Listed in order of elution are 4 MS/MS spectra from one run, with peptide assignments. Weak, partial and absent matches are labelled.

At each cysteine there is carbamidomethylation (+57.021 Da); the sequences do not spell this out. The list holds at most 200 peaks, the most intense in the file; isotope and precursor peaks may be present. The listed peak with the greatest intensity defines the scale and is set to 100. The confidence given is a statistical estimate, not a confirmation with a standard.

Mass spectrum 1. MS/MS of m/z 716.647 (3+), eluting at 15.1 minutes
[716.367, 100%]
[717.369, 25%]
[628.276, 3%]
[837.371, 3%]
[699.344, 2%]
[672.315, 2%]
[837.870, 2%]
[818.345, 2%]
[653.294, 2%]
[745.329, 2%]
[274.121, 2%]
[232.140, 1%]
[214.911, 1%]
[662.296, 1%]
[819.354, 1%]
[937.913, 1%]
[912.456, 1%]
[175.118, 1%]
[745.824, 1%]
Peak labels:
175.118  y1+
274.121  b2+
672.315  internal-PQM(+15.99)NGK
745.329  y13++
745.824  y13++ 13C
818.345  y7+
819.354  y7+ 13C
837.371  y15++
837.870  y15++ 13C
937.913  y17++
Peptide: LCNSPSPQM(+15.99)NGKPCEGEAR
Conf.: toss-up

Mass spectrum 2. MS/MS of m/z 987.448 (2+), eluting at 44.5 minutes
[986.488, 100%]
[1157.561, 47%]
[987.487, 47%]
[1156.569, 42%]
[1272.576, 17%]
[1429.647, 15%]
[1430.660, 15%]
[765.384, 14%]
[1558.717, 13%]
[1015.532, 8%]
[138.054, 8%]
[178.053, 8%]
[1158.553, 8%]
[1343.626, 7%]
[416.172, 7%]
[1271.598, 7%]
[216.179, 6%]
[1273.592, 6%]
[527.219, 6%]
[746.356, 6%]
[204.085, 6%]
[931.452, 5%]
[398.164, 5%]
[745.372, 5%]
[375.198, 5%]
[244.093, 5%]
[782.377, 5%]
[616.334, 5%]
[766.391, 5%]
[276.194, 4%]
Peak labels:
244.093  b3+
375.198  y3+
398.164  b5-H2O+
416.172  b5+
527.219  b6-H2O+
616.334  y5+
745.372  y6+
782.377  internal-PQWEQL
931.452  y7+
1156.569  y9+
1271.598  y10+
1429.647  y12+
1430.660  y12+ 13C
1558.717  y13+
Peptide: GGETAQ(+0.98)SADPQWEQLNNK
Conf.: likely
Alternative assignments: GGETAQSADPQWEQLNNK isolated at M+1 - long shot; GGETAQSADPQ(+0.98)WEQLNNK - long shot

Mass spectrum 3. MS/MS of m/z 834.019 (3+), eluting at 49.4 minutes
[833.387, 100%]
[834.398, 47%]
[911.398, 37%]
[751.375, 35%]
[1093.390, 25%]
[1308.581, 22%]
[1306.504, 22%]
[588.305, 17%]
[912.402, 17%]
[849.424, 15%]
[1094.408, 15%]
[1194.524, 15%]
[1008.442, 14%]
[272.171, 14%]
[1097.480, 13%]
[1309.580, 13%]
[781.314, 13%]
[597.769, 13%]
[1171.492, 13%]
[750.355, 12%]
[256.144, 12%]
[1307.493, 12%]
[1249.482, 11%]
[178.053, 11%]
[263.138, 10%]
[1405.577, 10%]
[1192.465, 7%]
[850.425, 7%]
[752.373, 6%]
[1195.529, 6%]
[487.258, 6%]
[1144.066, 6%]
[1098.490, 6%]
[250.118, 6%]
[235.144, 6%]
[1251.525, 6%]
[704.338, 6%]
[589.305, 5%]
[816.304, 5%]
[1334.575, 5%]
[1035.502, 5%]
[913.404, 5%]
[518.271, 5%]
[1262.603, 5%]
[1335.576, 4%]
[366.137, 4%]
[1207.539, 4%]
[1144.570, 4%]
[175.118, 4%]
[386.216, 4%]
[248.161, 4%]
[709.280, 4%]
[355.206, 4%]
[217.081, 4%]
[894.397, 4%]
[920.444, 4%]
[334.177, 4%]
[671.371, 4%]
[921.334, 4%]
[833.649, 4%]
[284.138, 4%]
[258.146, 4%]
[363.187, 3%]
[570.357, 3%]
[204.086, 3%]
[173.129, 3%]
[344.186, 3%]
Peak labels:
175.118  y1+
250.118  a2+
256.144  internal-PW-CO
272.171  y2+
284.138  internal-PW
386.216  y3+
487.258  y4+
588.305  y5+
589.305  y5+ 13C
597.769  y9++
704.338  y12++
709.280  b5+
751.375  y6+
752.373  y6+ 13C
911.398  y7+
912.402  y7+ 13C
913.404  y7+ 13C2
921.334  b7+
1093.390  b9+
1097.480  y8+
1098.490  y8+ 13C
1192.465  b10+
1194.524  y9+
1195.529  y9+ 13C
1249.482  b11+
1306.504  b12+
1308.581  y11+
1309.580  y11+ 13C
Peptide: NYCRN(+0.98)PDGDVGGPWCYTTNPR
Conf.: toss-up
Alternative assignments: N(+0.98)YCRNPDGDVGGPWCYTTNPR - long shot
These differ only in where the modification sits.

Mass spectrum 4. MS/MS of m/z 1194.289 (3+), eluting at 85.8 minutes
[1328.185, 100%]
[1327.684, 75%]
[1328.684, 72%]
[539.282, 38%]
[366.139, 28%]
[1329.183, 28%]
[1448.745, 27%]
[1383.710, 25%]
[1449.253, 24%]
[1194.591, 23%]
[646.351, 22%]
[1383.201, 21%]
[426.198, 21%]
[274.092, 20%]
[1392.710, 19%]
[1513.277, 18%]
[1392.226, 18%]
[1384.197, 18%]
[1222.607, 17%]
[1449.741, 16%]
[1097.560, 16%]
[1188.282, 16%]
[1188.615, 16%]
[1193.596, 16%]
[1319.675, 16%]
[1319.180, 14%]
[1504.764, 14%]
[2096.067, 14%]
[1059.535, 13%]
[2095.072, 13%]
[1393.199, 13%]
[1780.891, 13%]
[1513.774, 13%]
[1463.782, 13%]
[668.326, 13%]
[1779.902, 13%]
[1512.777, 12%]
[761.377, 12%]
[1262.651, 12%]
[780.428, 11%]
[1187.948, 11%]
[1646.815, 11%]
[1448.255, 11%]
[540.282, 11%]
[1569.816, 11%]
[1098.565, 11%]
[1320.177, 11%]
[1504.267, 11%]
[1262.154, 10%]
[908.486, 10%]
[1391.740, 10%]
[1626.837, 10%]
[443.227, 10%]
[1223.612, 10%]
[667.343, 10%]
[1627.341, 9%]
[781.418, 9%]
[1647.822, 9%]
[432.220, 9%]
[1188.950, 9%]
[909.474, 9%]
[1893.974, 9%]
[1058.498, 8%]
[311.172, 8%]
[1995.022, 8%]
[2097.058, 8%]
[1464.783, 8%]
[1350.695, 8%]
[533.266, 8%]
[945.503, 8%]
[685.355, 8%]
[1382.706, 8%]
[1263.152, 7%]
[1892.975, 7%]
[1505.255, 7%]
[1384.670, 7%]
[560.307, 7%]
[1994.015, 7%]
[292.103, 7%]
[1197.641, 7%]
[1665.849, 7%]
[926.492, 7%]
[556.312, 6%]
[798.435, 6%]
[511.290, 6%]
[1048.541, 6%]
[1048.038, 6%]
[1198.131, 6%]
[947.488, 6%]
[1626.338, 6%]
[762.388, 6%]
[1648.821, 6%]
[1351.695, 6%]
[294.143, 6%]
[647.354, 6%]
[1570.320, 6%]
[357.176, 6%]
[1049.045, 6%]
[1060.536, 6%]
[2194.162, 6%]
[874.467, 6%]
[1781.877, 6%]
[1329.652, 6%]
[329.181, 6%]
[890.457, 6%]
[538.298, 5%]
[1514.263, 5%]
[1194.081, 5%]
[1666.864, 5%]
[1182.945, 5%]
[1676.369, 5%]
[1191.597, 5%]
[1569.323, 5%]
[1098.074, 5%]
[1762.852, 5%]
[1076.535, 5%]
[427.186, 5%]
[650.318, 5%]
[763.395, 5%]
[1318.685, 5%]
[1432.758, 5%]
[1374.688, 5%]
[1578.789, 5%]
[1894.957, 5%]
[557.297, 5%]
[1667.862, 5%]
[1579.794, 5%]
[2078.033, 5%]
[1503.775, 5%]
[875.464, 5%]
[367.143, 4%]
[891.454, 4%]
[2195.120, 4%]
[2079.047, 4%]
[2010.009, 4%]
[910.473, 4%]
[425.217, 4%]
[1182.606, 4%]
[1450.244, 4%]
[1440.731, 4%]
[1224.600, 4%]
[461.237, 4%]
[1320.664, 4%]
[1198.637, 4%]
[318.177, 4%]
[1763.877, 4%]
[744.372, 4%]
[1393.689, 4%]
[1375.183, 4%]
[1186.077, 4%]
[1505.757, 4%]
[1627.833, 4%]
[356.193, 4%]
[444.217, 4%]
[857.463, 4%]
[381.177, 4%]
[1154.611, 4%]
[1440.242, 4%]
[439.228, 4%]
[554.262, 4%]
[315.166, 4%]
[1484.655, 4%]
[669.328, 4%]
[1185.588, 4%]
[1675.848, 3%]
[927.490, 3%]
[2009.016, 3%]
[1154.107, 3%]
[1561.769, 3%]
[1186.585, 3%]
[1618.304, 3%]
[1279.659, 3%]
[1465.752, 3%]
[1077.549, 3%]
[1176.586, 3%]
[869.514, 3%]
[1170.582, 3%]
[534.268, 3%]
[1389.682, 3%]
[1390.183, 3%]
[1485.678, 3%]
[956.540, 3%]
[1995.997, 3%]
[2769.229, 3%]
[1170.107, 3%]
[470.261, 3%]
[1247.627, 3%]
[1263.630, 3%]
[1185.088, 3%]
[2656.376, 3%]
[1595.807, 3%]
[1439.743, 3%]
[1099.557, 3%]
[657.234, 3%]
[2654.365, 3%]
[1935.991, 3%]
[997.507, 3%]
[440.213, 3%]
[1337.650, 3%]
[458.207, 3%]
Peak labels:
311.172  b3-H2O+
315.166  y6-NH3++
318.177  y3+
329.181  b3+
356.193  internal-NLQ
425.217  b4-H2O+
426.198  b4-NH3+
432.220  y4+
443.227  b4+
461.237  internal-PYSL
533.266  y5+
534.268  y5+ 13C
538.298  b5-H2O+
539.282  b5-NH3+
540.282  b5-NH3+ 13C
556.312  b5+
560.307  internal-PYSLV
646.351  y6+
647.354  y6+ 13C
667.343  b6-NH3+
761.377  y7+
780.428  b7-NH3+
874.467  y8+
875.464  y8+ 13C
890.457  y16++
908.486  b8-H2O+
909.474  b8-NH3+
910.473  b8-NH3+ 13C
926.492  b8+
927.490  b8+ 13C
945.503  y9+
997.507  y18++
1048.038  y19++
1048.541  y19++ 13C
1049.045  y19++ 13C2
1059.535  y10+
1060.536  y10+ 13C
1097.560  y20++
1154.107  y21++
1154.611  y21++ 13C
1187.948  precursor-H2O+++
1188.282  precursor-H2O+++ 13C
1188.615  precursor-H2O+++ 13C2
1188.950  precursor-H2O+++ 13C3
1197.641  y22++
1222.607  y11+
1223.612  y11+ 13C
1318.685  y24-H2O++
1319.180  y24-NH3++
1319.675  y24-NH3++ 13C
1320.177  y24-NH3++ 13C2
1327.684  y24++
1328.185  y24++ 13C
1328.684  y24++ 13C2
1329.183  y24++ 13C3
1350.695  y12+
1351.695  y12+ 13C
1383.201  y25-H2O++
1383.710  y25-H2O++ 13C
1439.743  y26-H2O++
1440.242  y26-H2O++ 13C
1448.745  y26++
1449.253  y26++ 13C
1463.782  y13+
1464.783  y13+ 13C
1503.775  y27-H2O++
1504.267  y27-NH3++
1504.764  y27-NH3++ 13C
1505.255  y27-NH3++ 13C2
1505.757  y27-NH3++ 13C3
1512.777  y27++
1513.277  y27++ 13C
1513.774  y27++ 13C2
1514.263  y27++ 13C3
1561.769  y14-NH3+
1569.323  y28++
1569.816  y28++ 13C
1570.320  y28++ 13C2
1578.789  y14+
1579.794  y14+ 13C
1626.338  y29++
1626.837  y29++ 13C
1627.341  y29++ 13C2
1627.833  y29++ 13C3
1665.849  y15+
1666.864  y15+ 13C
1667.862  y15+ 13C2
1675.848  y30++
1762.852  y16-NH3+
1779.902  y16+
1780.891  y16+ 13C
1892.975  y17+
1893.974  y17+ 13C
1994.015  y18+
1995.022  y18+ 13C
2078.033  y19-NH3+
2079.047  y19-NH3+ 13C
2095.072  y19+
2096.067  y19+ 13C
2097.058  y19+ 13C2
2194.162  y20+
2654.365  y24+
Peptide: QTVNLQLQ(+0.98)PYSLVTTLNSDLKYNALDLTNNGK isolated at M+1
Conf.: likely
Alternative assignments: Q(+0.98)TVNLQLQPYSLVTTLNSDLKYNALDLTNNGK isolated at M+1 - long shot

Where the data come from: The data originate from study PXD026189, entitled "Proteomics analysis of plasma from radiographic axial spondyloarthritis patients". In terms of species, the sample is from Homo sapiens. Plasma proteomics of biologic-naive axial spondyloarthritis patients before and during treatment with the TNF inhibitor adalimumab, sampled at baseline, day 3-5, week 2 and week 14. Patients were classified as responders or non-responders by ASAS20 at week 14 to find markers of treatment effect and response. Experimental condition: material: depleted plasma; treatment: adalimumab; clinical group: axial spondyloarthritis, non-responder. Digest: trypsin. Spectra were acquired on Q Exactive HF.